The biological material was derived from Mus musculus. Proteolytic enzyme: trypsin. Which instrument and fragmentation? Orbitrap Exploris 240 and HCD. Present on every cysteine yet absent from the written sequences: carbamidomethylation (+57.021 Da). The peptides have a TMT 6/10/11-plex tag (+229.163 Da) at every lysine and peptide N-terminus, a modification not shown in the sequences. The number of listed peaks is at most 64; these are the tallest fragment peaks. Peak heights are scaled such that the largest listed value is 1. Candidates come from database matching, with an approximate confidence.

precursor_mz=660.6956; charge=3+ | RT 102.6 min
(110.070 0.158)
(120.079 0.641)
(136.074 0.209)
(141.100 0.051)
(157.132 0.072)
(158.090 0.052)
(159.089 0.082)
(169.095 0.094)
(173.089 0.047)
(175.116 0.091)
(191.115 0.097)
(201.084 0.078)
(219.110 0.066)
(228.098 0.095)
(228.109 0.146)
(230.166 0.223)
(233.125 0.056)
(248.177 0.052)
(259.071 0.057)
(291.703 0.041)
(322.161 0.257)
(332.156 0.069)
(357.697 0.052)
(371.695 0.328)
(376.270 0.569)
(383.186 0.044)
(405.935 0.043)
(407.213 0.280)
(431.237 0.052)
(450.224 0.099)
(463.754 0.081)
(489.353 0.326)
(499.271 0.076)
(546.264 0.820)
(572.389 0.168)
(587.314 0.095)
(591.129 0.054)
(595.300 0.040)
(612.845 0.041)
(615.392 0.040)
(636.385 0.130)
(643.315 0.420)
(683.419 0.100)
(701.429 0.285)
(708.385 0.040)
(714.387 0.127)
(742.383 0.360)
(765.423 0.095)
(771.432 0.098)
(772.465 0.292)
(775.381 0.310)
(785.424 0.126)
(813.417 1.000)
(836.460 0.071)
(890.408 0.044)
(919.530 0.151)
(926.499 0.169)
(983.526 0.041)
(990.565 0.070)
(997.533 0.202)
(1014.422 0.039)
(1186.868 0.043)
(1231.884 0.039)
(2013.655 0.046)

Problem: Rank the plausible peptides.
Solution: SNDPVALAFAEM(+15.99)LK
How sure: 90%

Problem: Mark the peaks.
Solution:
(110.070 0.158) ?
(120.079 0.641) F immonium
(136.074 0.209) ?
(141.100 0.051) ?
(157.132 0.072) ?
(158.090 0.052) ?
(159.089 0.082) ?
(169.095 0.094) ?
(173.089 0.047) int. AE-CO
(175.116 0.091) ?
(191.115 0.097) int. AF-CO
(201.084 0.078) int. AE
(219.110 0.066) int. AF
(228.098 0.095) ?
(228.109 0.146) ?
(230.166 0.223) cleaved tag
(233.125 0.056) ?
(248.177 0.052) ?
(259.071 0.057) ?
(291.703 0.041) ?
(322.161 0.257) ?
(332.156 0.069) ?
(357.697 0.052) ?
(371.695 0.328) ?
(376.270 0.569) y1
(383.186 0.044) int. DPVA
(405.935 0.043) ?
(407.213 0.280) ?
(431.237 0.052) b2
(450.224 0.099) ?
(463.754 0.081) ?
(489.353 0.326) y2
(499.271 0.076) ?
(546.264 0.820) b3
(572.389 0.168) y3-CH4SO
(587.314 0.095) ?
(591.129 0.054) ?
(595.300 0.040) ?
(612.845 0.041) ?
(615.392 0.040) ?
(636.385 0.130) y3
(643.315 0.420) b4
(683.419 0.100) ?
(701.429 0.285) y4-CH4SO
(708.385 0.040) ?
(714.387 0.127) a5
(742.383 0.360) b5
(765.423 0.095) y4
(771.432 0.098) ?
(772.465 0.292) y5-CH4SO
(775.381 0.310) ?
(785.424 0.126) a6
(813.417 1.000) b6
(836.460 0.071) y5
(890.408 0.044) ?
(919.530 0.151) y6-CH4SO
(926.499 0.169) b7
(983.526 0.041) y6
(990.565 0.070) y7-CH4SO
(997.533 0.202) b8
(1014.422 0.039) ?
(1186.868 0.043) ?
(1231.884 0.039) ?
(2013.655 0.046) ?